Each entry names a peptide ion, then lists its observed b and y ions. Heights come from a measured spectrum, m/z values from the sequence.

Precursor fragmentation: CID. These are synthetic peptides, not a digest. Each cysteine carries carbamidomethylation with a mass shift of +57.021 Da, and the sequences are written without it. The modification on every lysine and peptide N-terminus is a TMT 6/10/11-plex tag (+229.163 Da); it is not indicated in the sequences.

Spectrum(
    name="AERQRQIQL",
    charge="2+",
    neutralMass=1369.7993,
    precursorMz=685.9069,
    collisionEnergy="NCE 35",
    peaks={301.2073: (6, "b1"), 430.2499: (22, "b2"), 435.7590: (8, "b5^2"), 471.2856: (19, "y7^2"), 499.7883: (11, "b6^2"), 556.3303: (14, "b7^2"), 586.3510: (17, "b3"), 620.3596: (100, "b8^2"), 657.4042: (8, "y5"), 785.4628: (8, "y6"), 870.5107: (6, "b5"), 941.5639: (17, "y7")}
)

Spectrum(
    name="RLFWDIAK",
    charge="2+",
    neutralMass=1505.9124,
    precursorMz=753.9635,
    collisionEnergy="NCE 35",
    peaks={376.2757: (21, "y1"), 386.2713: (8, "b1"), 447.3128: (12, "y2"), 474.2687: (5, "b5^2"), 499.3554: (2, "b2"), 560.3969: (93, "y3"), 561.3315: (20, "y7^2"), 646.4238: (3, "b3"), 675.4238: (22, "y4"), 832.5031: (6, "b4"), 861.5032: (7, "y5"), 947.5300: (100, "b5"), 1008.5716: (8, "y6"), 1060.6141: (5, "b6"), 1121.6556: (14, "y7"), 1131.6512: (8, "b7")}
)

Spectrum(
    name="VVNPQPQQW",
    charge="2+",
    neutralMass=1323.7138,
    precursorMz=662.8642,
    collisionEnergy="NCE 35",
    peaks={329.2386: (2, "b1"), 333.1557: (5, "y2"), 428.3070: (14, "b2"), 461.2143: (2, "y3"), 542.3500: (24, "b3"), 558.2671: (57, "y4"), 639.4027: (4, "b4"), 767.4613: (100, "b5"), 783.3784: (16, "y6"), 864.5141: (1, "b6"), 897.4213: (13, "y7"), 992.5726: (13, "b7"), 996.4897: (2, "y8"), 1120.6312: (3, "b8")}
)

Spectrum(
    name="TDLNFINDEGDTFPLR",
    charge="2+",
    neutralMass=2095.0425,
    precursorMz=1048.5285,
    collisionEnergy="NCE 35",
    peaks={331.2179: (3, "b1"), 385.2558: (9, "y3"), 446.2448: (39, "b2"), 532.3242: (7, "y4"), 559.3289: (10, "b3"), 633.3719: (100, "y5"), 673.3718: (27, "b4"), 748.3988: (3, "y6"), 805.4203: (29, "y7"), 820.4402: (38, "b5"), 883.4232: (1, "y15^2"), 933.5243: (36, "b6"), 934.4629: (96, "y8"), 1162.5941: (82, "b8"), 1163.5327: (60, "y10"), 1276.6168: (19, "y11"), 1291.6367: (19, "b9"), 1348.6582: (3, "b10"), 1423.6852: (15, "y12"), 1463.6852: (64, "b11"), 1537.7281: (16, "y13"), 1564.7328: (5, "b12"), 1650.8123: (29, "y14"), 1711.8013: (10, "b13"), 1765.8391: (6, "y15"), 1921.9381: (6, "b15")}
)

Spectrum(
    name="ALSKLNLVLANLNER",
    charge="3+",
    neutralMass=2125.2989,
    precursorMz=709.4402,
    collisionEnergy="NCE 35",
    peaks={301.2073: (9, "b1"), 304.1616: (24, "y2"), 323.1694: (1, "y5^2"), 414.2914: (8, "b2"), 415.2299: (5, "y7^2"), 418.2045: (1, "y3"), 429.7943: (13, "b4^2"), 464.7642: (1, "y8^2"), 486.3363: (6, "b5^2"), 501.3234: (3, "b3"), 531.2885: (3, "y4"), 543.3578: (55, "b6^2"), 578.3276: (4, "y10^2"), 599.8998: (44, "b7^2"), 634.8697: (2, "y11^2"), 645.3315: (12, "y5"), 649.4340: (100, "b8^2"), 716.3686: (6, "y6"), 741.4946: (31, "b10^2"), 798.5161: (35, "b11^2"), 813.4987: (6, "y12^2"), 829.4526: (25, "y7"), 855.0581: (15, "b12^2"), 857.0146: (17, "y13^2"), 858.5813: (8, "b4"), 913.5567: (18, "y14^2"), 928.5211: (17, "y8"), 971.6653: (4, "b5"), 976.6009: (39, "b14^2"), 1041.6051: (5, "y9"), 1085.7083: (2, "b6"), 1155.6481: (4, "y10"), 1198.7924: (2, "b7"), 1268.7321: (2, "y11"), 1297.8608: (2, "b8")}
)

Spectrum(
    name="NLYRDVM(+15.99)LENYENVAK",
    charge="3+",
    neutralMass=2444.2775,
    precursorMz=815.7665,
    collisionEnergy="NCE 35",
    peaks={376.2757: (20, "y1"), 446.2479: (20, "b5^2"), 447.3128: (53, "y2"), 546.3813: (13, "y3"), 660.4242: (27, "y4"), 690.3632: (20, "b9^2"), 747.3846: (20, "b10^2"), 789.4668: (100, "y5"), 828.9163: (7, "b11^2"), 893.4376: (27, "b12^2"), 950.4590: (27, "b13^2"), 952.5301: (7, "y6"), 999.9933: (40, "b14^2"), 1035.5118: (20, "b15^2"), 1066.5730: (13, "y7"), 1137.5924: (7, "b7")}
)

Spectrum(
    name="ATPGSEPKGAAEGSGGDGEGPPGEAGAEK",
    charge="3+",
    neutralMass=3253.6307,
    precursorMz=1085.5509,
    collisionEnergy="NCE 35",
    peaks={376.2757: (7, "y1"), 402.2550: (11, "b2"), 494.2691: (1, "y8^2"), 505.3183: (5, "y2"), 542.7955: (8, "y9^2"), 556.3292: (2, "b4"), 571.3062: (2, "y10^2"), 576.3555: (2, "y3"), 613.8609: (4, "b8^2"), 633.3769: (10, "y4"), 642.3716: (3, "b9^2"), 643.3613: (3, "b5"), 664.3382: (3, "y12^2"), 677.8902: (6, "b10^2"), 704.4140: (17, "y5"), 713.4088: (7, "b11^2"), 772.4039: (19, "b6"), 777.9301: (28, "b12^2"), 806.4408: (4, "b13^2"), 833.4566: (3, "y6"), 849.9568: (7, "b14^2"), 850.8999: (1, "y17^2"), 869.4566: (1, "b7"), 878.4675: (4, "b15^2"), 890.4781: (9, "y7"), 906.9783: (3, "b16^2"), 915.4212: (4, "y18^2"), 964.4917: (100, "b17^2"), 986.4583: (2, "y20^2"), 987.5308: (14, "y8"), 993.0024: (5, "b18^2"), 1057.5238: (38, "b19^2"), 1134.5609: (4, "b21^2"), 1141.6051: (36, "y10"), 1183.0873: (1, "b22^2"), 1193.5980: (1, "y22^2"), 1211.5980: (4, "b23^2"), 1226.7145: (3, "b8"), 1242.1244: (25, "y23^2"), 1270.6477: (2, "y11"), 1276.1193: (19, "b24^2"), 1283.7360: (1, "b9"), 1306.6456: (2, "y24^2"), 1311.6378: (8, "b25^2"), 1327.6691: (74, "y12"), 1340.1486: (4, "b26^2"), 1350.1616: (2, "y25^2"), 1354.7731: (3, "b10"), 1375.6671: (5, "b27^2"), 1378.6724: (4, "y26^2"), 1425.8102: (4, "b11"), 1427.1987: (24, "y27^2"), 1440.1884: (8, "b28^2"), 1442.6960: (2, "y13"), 1477.7227: (6, "y28^2"), 1499.7175: (2, "y14"), 1554.8528: (4, "b12"), 1556.7390: (4, "y15"), 1611.8743: (1, "b13"), 1643.7710: (1, "y16"), 1698.9062: (2, "b14"), 1700.7925: (11, "y17"), 1829.8351: (2, "y18"), 1900.8722: (2, "y19"), 1927.9762: (4, "b17")}
)

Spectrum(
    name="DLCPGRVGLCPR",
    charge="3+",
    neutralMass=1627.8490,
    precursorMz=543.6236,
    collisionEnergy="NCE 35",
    peaks={175.1190: (3, "y1"), 272.1717: (6, "y2"), 273.1469: (4, "y4^2"), 345.1971: (28, "b1"), 351.1918: (2, "y6^2"), 429.2423: (3, "y7^2"), 432.2024: (6, "y3"), 457.7531: (2, "y8^2"), 458.2812: (10, "b2"), 464.7473: (33, "b6^2"), 506.2794: (8, "y9^2"), 514.2814: (5, "b7^2"), 586.2948: (8, "y10^2"), 599.3342: (17, "b9^2"), 602.3079: (32, "y5"), 618.3119: (37, "b3"), 642.8368: (100, "y11^2"), 679.3495: (36, "b10^2"), 701.3763: (38, "y6"), 727.8759: (6, "b11^2"), 772.3861: (4, "b5")}
)

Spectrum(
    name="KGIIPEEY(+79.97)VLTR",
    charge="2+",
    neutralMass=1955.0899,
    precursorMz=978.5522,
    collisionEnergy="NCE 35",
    peaks={389.2507: (2, "y3"), 488.3191: (2, "y4"), 548.8602: (1, "b6^2"), 587.4281: (29, "b1"), 600.2890: (2, "y9^2"), 613.3815: (3, "b7^2"), 644.4496: (14, "b2"), 685.3418: (1, "y11^2"), 731.3488: (16, "y5"), 734.8963: (4, "b8^2"), 757.5336: (50, "b3"), 784.4305: (8, "b9^2"), 840.9725: (2, "b10^2"), 860.3914: (15, "y6"), 870.6177: (100, "b4"), 891.4964: (7, "b11^2"), 989.4340: (5, "y7"), 1086.4867: (84, "y8"), 1096.7130: (16, "b6"), 1199.5708: (22, "y9"), 1225.7556: (11, "b7"), 1312.6548: (4, "y10"), 1369.6763: (24, "y11"), 1468.7853: (2, "b8"), 1567.8538: (2, "b9"), 1680.9377: (2, "b10"), 1781.9855: (3, "b11")}
)

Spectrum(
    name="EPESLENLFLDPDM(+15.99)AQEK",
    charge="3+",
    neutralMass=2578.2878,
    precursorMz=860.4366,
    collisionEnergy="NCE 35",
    peaks={359.2128: (10, "b1"), 376.2757: (44, "y1"), 426.2284: (5, "y5^2"), 456.2656: (5, "b2"), 505.3183: (24, "y2"), 532.2682: (100, "y7^2"), 585.3082: (12, "b3"), 589.7817: (39, "y8^2"), 633.3769: (22, "y3"), 646.3237: (29, "y9^2"), 672.3402: (12, "b4"), 704.4140: (22, "y4"), 719.8579: (24, "y10^2"), 776.4000: (15, "y11^2"), 785.4243: (29, "b5"), 833.4214: (37, "y12^2"), 897.9427: (2, "y13^2"), 914.4669: (17, "b6"), 954.4847: (2, "y14^2"), 966.4764: (15, "y6"), 1028.5098: (29, "b7"), 1063.5292: (90, "y7"), 1141.5939: (41, "b8"), 1178.5560: (66, "y8"), 1288.6622: (15, "b9"), 1291.6401: (20, "y9"), 1401.7463: (24, "b10"), 1438.7085: (5, "y10"), 1516.7733: (29, "b11")}
)

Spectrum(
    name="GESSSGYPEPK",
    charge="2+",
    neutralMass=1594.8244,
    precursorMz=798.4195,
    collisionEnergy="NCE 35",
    peaks={376.2757: (8, "y1"), 416.2343: (1, "b2"), 473.3285: (100, "y2"), 503.2663: (15, "b3"), 590.2983: (9, "b4"), 602.3711: (3, "y3"), 677.3303: (8, "b5"), 699.4238: (60, "y4"), 734.3518: (24, "b6"), 862.4872: (6, "y5"), 897.4152: (66, "b7"), 919.5087: (10, "y6"), 994.4679: (3, "b8"), 1006.5406: (6, "y7"), 1093.5728: (14, "y8"), 1123.5105: (66, "b9"), 1220.5632: (1, "b10")}
)

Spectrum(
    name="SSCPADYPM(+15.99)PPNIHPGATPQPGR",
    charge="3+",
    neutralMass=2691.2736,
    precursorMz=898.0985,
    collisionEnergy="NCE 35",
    peaks={329.1932: (4, "y3"), 404.2343: (2, "b2"), 440.7354: (2, "y9^2"), 509.2649: (2, "y10^2"), 554.3045: (12, "y5"), 564.2649: (12, "b3"), 655.3522: (5, "y6"), 671.3547: (4, "y13^2"), 719.8811: (100, "y14^2"), 726.3893: (4, "y7"), 732.3548: (5, "b5"), 783.4108: (7, "y8"), 793.3988: (4, "y15^2"), 841.9252: (25, "y16^2"), 847.3817: (95, "b6"), 880.4636: (89, "y9"), 906.9160: (7, "b14^2"), 923.4568: (47, "y17^2"), 980.9703: (2, "y18^2"), 983.9531: (4, "b16^2"), 1010.4451: (47, "b7"), 1016.4889: (4, "y19^2"), 1017.5225: (23, "y10"), 1019.4716: (9, "b17^2"), 1065.0153: (7, "y20^2"), 1069.9955: (5, "b18^2"), 1107.4978: (4, "b8"), 1118.5219: (4, "b19^2"), 1130.6066: (4, "y11"), 1182.5511: (7, "b20^2"), 1188.5466: (2, "y22^2"), 1244.6494: (2, "y12"), 1254.5332: (30, "b9"), 1341.7021: (7, "y13"), 1438.7550: (12, "y14"), 1675.7657: (2, "b13")}
)

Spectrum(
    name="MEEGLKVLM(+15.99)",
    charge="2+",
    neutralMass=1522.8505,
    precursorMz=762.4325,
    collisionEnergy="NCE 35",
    peaks={361.2107: (4, "b1"), 490.2533: (10, "b2"), 573.8333: (25, "b6^2"), 619.2959: (12, "b3"), 623.3675: (39, "b7^2"), 676.3173: (3, "b4"), 679.9095: (100, "b8^2"), 735.4636: (5, "y4"), 789.4014: (5, "b5"), 905.5692: (7, "y6"), 1034.6117: (6, "y7"), 1146.6593: (3, "b6"), 1163.6543: (4, "y8"), 1245.7277: (3, "b7")}
)